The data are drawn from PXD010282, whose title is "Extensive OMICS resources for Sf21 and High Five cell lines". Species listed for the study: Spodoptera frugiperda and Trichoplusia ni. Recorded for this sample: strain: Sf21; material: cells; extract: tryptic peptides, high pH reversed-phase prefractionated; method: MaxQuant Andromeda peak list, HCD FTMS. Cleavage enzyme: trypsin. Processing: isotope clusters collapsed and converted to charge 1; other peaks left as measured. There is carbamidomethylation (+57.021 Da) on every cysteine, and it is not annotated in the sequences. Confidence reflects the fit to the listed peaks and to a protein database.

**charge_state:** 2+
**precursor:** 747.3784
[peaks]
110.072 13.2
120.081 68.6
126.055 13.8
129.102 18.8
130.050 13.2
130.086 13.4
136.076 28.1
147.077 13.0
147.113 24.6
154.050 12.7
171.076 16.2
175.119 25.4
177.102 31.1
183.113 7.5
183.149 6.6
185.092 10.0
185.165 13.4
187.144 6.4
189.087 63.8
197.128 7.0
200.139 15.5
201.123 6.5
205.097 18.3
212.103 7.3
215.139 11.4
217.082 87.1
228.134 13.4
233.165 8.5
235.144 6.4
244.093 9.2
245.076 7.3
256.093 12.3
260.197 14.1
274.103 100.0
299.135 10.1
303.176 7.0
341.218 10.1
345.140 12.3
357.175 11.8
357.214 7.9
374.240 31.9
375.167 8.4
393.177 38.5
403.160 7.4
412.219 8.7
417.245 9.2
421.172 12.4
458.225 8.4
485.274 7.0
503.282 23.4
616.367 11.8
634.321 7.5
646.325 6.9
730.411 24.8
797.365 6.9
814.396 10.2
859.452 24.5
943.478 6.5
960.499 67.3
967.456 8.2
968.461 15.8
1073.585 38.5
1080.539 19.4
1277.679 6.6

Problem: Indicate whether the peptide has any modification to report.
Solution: None.

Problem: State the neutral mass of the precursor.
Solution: Applying (m/z − 1.00728) × 2 yields 1492.742 Da.

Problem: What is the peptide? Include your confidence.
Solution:
#1 SEGFLTENLENLK (99%)

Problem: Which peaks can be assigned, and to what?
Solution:
imm F	120.081
y1-H2O+	129.102
y1-NH3+	130.086
y1+	147.113
internal GF-CO	177.102
internal LT-CO	187.144
a2+	189.087
internal LT-H2O	197.128
internal NL-CO	200.139
internal GF	205.097
internal LT	215.139
b2+	217.082
internal NL	228.134
internal EN	244.093
b3-H2O+	256.093
y2+	260.197
b3+	274.103
internal TEN	345.140
internal ENL	357.175
y3-NH3+	357.214
y3+	374.240
a4+	393.177
b4-H2O+	403.160
b4+	421.172
internal LTEN	458.225
y4-H2O+	485.274
y4+	503.282
y5+	616.367
y6+	730.411
y7+	859.452
y8-NH3+	943.478
y8+	960.499
y9+	1073.585
y11+	1277.679